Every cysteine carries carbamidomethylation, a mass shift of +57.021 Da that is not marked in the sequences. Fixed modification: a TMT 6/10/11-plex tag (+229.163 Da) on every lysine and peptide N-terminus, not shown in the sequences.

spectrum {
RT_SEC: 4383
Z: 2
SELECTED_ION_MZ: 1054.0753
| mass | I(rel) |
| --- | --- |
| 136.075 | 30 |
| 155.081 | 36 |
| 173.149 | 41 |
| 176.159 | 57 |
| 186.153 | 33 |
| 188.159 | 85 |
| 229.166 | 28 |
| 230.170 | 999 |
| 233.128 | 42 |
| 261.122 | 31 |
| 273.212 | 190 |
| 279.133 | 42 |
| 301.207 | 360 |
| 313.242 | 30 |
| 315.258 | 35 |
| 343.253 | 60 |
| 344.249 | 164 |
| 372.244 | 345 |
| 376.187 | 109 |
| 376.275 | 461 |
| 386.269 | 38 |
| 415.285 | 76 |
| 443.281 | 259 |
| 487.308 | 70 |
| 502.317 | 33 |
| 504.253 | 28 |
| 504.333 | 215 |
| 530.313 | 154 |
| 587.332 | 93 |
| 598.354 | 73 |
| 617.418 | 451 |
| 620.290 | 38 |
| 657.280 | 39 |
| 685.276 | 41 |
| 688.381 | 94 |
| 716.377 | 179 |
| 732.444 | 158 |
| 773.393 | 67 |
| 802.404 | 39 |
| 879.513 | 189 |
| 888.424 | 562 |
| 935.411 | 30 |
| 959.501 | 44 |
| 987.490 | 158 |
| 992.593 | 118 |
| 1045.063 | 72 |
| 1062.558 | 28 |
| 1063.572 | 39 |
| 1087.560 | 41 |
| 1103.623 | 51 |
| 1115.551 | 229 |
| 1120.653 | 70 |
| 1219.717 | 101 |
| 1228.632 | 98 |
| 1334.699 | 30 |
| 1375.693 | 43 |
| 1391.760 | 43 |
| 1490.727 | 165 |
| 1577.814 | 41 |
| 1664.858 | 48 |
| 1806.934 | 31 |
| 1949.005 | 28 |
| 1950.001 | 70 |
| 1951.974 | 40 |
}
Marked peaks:
- y1, 376.275
- y2, 504.333
- y3, 617.418
- y4, 732.444
- y5, 879.513
- y6, 992.593
- y7, 1120.653
- y8, 1219.717
- y10, 1391.760
- y12, 1577.814
- y13, 1664.858
- y15, 1806.934
- b1, 301.207
- b2, 372.244
- b3, 443.281
- b4, 530.313
- b5, 587.332
- b6, 716.377
- b7, 773.393
- b8, 888.424
- b9, 987.490
- b10, 1115.551
- b11, 1228.632
- b12, 1375.693
- b13, 1490.727
- y2-NH3, 487.308
- y7-NH3, 1103.623
- a1, 273.212
- a2, 344.249
- a3, 415.285
- a4, 502.317
- a6, 688.381
- a9, 959.501
- a10, 1087.560
- prec-H2O++, 1045.063
- int(LFD), 376.187
- whole tag, 230.170
Top hit: AAASGEGDVQLFDLQK, confident
Molecular formula: C87[13C]8H153N21[15N]2O30
Calculated monoisotopic mass: 2106.1363 Da
Backbone bonds with an ion: 15 of 15
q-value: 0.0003
Neutral mass: 2106.136 Da
Cleavage: one end was not made by the enzyme

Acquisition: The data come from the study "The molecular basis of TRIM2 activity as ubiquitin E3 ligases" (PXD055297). The study covers Homo sapiens and Mus musculus. The sample: method: TMT isobaric labelling, high pH reversed-phase fractionation, nanoLC-MS/MS DDA; fraction: fraction 11. Proteolysis: trypsin. MS2 fragmentation method: HCD.